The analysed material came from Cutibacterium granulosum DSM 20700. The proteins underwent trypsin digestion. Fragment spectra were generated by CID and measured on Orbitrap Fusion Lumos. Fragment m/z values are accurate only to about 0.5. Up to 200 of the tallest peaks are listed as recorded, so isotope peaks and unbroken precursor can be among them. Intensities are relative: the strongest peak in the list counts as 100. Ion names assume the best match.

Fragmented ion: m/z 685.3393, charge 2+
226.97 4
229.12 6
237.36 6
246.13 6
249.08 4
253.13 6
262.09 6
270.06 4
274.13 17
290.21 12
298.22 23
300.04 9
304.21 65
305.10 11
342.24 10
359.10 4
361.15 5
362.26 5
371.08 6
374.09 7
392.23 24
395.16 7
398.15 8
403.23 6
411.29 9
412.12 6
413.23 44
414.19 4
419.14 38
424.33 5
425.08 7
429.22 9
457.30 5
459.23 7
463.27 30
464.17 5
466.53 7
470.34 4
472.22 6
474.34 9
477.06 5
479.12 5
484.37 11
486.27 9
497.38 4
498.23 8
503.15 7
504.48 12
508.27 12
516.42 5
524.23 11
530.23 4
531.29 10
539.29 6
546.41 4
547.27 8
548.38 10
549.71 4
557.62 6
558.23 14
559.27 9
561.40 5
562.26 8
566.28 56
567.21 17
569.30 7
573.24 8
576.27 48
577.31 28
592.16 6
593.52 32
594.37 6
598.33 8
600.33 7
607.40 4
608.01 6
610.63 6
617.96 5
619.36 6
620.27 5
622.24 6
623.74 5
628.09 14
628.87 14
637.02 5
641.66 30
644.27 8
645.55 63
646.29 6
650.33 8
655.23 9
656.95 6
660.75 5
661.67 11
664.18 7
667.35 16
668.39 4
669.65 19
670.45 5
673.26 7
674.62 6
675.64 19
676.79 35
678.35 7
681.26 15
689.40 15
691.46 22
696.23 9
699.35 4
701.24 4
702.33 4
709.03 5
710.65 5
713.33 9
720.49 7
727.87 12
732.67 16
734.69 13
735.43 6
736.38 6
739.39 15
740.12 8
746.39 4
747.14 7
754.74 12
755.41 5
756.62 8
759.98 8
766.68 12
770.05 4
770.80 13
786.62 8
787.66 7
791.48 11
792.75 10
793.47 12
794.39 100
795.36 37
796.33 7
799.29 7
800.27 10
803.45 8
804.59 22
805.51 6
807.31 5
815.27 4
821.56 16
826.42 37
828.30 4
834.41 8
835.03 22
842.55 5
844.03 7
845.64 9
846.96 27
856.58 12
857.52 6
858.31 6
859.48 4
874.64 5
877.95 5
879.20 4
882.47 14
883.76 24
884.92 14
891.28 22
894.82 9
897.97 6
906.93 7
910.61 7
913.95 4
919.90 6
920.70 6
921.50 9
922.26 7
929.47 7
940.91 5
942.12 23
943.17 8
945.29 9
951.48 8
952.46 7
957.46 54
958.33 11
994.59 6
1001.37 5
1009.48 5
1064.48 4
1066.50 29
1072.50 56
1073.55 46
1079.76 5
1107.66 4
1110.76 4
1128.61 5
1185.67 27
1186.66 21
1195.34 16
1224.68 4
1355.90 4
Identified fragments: 794.39: y6; 304.21: y2; 1072.50: y8; 566.28: y4; 957.46: y7; 576.27: b5; 1073.55: y8+i; 413.23: b4; 419.14: y3; 795.36: y6+i; 676.79: parent-18(2+); 593.52: y9(2+); 1066.50: b9; 1185.67: y9; 298.22: b3; 1186.66: y9+i; 567.21: y4+i; 681.26: y5; 689.40: b6; 628.87: y10(2+); 558.23: b5-18; 958.33: y7+i; 951.48: b8; 395.16: b4-18; 414.19: b4+i
Likeliest peptide: LALDYLDFDER [99%]
Formula: C62H92N14O21
Calculated mass: 1368.6561 Da
Error: +5.8 ppm
Intensity explained: 34%
Backbone bonds with an ion: 9 of 10
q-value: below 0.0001
Order not shown by the fragments: E10-R11